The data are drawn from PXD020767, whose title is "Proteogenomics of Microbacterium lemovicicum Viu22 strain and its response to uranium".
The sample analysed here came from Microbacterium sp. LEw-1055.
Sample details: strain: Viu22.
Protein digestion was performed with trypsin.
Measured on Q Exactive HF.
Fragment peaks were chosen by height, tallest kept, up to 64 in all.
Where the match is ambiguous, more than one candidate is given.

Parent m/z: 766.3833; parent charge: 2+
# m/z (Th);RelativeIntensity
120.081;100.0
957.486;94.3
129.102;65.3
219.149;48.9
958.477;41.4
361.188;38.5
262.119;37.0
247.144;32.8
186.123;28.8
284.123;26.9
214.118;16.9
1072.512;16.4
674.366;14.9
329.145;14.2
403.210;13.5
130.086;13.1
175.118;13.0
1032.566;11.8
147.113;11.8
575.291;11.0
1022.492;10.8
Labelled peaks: y1+ = 175.118, y3+ = 403.210, y6+ = 674.366, y10+ = 1072.512, b2+ = 247.144, b3+ = 361.188, b5+ = 575.291, b9+ = 957.486, a2+ = 219.149, NV-CO internal = 186.123, NV internal = 214.118, FN internal = 262.119, DPA internal = 284.123, NVD internal = 329.145, immonium F = 120.081
Top candidate: VFNVDPADVTAPMR
Match confidence: 0.99
Formula: C67H106N18O21S
Error: +1.3 ppm
Matched intensity: 77%
Bonds covered: 8 of 13
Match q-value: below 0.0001
Neutral mass: 1530.752 Da
Order taken from the database: V1-F2, P6-D8, T10-A11, P12-M13